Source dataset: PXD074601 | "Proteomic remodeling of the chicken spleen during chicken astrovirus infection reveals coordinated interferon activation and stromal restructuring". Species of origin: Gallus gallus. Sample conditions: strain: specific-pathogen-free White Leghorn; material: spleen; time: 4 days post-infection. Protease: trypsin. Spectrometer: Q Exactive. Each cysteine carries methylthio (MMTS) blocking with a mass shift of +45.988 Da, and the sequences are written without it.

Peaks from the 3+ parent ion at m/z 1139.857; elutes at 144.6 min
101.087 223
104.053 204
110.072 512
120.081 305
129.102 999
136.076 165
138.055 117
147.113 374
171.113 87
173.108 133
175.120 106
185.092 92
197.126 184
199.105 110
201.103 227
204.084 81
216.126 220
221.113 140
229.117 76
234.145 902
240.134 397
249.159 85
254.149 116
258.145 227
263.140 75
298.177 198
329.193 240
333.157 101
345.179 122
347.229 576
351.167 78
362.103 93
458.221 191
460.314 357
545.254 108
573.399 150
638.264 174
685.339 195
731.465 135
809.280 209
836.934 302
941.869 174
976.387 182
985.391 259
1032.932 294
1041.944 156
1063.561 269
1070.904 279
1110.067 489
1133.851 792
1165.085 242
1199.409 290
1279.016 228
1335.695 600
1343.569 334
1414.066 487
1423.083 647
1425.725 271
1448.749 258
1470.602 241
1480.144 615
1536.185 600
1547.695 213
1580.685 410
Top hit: KEAESCDCLQGFQLTHSLGGGTGSGMGTLLISK
Estimated probability: 99%
Could also be: none close
Formula: C141H233N39O49S5
Monoisotopic mass: 3416.5543 Da
Intensity explained: 71%
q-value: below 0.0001
Peak identities:
| m/z | ion |
|---|---|
| 129.102 | y1-18 |
| 234.145 | y2 |
| 1133.851 | precursor-18^3 |
| 1423.083 | b28^2 |
| 1335.695 | y15 |
| 1536.185 | b30^2 |
| 347.229 | y3 |
| 110.072 | imm. H |
| 1110.067 | y23^2 |
| 1414.066 | b28-18^2 |
| 1580.685 | y31^2 |
| 240.134 | b2-18 |
| 147.113 | y1 |
| 460.314 | y4 |
| 120.081 | imm. F |
| 836.934 | y18^2 |
| 1032.932 | b18-18^2 |
| 1199.409 | b10 |
| 1063.561 | y11 |
| 985.391 | b17^2 |
| 1448.749 | y16 |
| 1165.085 | y24-18^2 |
| 1470.602 | b29-18^2 |
| 258.145 | b2 |
| 809.280 | b7 |
| 104.053 | imm. M |
| 458.221 | b4 |
| 976.387 | b17-18^2 |
| 941.869 | b16^2 |
| 1041.944 | b18^2 |
| 573.399 | y5 |
| 731.465 | y7 |
| 545.254 | b5 |
| 333.157 | int QGF |
| 171.113 | int LG |